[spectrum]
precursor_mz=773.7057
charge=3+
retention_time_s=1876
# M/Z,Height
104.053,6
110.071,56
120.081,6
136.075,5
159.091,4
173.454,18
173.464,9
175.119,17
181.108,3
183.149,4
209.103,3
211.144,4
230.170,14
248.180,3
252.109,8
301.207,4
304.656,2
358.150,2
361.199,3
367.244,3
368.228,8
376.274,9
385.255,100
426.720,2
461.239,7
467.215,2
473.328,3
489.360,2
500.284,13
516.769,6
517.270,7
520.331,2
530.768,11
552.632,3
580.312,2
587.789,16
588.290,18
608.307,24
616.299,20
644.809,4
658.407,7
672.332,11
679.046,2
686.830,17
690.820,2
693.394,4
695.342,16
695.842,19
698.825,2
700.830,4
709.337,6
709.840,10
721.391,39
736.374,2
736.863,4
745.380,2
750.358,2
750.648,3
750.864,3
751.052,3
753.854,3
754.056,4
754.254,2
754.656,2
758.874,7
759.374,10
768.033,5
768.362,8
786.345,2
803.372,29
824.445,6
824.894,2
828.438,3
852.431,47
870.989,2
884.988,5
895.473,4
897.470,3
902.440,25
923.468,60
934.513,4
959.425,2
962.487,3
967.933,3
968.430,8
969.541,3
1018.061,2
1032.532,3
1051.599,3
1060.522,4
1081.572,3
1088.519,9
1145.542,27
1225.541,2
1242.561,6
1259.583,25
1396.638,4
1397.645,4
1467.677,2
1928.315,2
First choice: [+229.1629]-AC[+57.0215]FLMAHNGWVMGDDPLR, probability 99%
PTMs: a TMT 6/10/11-plex tag on the N-terminus and carbamidomethylation on C2 | Monoisotopic mass: 2318.0961 Da | Explained intensity: 76% | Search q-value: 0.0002 | Protein: Glycogen debranching enzyme (AGL, P35573) | Protein positions: 452-469 | Protein's organism: Homo sapiens
What each peak is: 175.12 y1 +R, 385.26 y3 +PL, 500.28 y4 +D, 672.33 y6 +GD, 803.37 y7 +M, 902.44 y8 +V, 1088.52 y9 +W, 1145.54 y10 +G, 1259.58 y11 +N, 1396.64 y12 +H, 698.83 y12^2, 1467.68 y13 +A, 301.21 b1 +[+229.1629]-A, 461.24 b2 +C[+57.0215], 608.31 b3 +F, 721.39 b4 +L, 852.43 b5 +M, 923.47 b6 +A, 1060.52 b7 +H, 530.77 b7^2, 587.79 b8^2 +N, 616.30 b9^2 +G, 709.34 b10^2 +W, 758.87 b11^2 +V, 967.93 b15^2, 367.24 y3-H2O, 368.23 y3-NH3, 786.35 y7-NH3, 1242.56 y11-NH3, 700.83 b10-NH3^2, 750.36 b11-NH3^2, 959.43 b15-NH3^2, 580.31 a3, 693.39 a4, 895.47 a6, 1032.53 a7, 768.03 precursor-NH3^3, 181.11 internal AH-CO, 183.15 internal PL-CO, 209.10 internal AH, 211.14 internal PL, 252.11 internal HN, 358.15 internal NGW, 104.05 imm M, 110.07 imm H, 120.08 imm F, 159.09 imm W, 230.17 intact tag, 588.29 b8^2 isotope, 709.84 b10^2 isotope, 750.86 b11-NH3^2 isotope, 759.37 b11^2 isotope, 768.36 precursor-NH3^3 isotope, 1397.65 y12 isotope

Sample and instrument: The sample analysed here came from Homo sapiens. Recorded for this sample: material: sperm from semen; clinical group: normal. Digestion was done with trypsin. The spectra come from Orbitrap Fusion, and fragmentation was by HCD.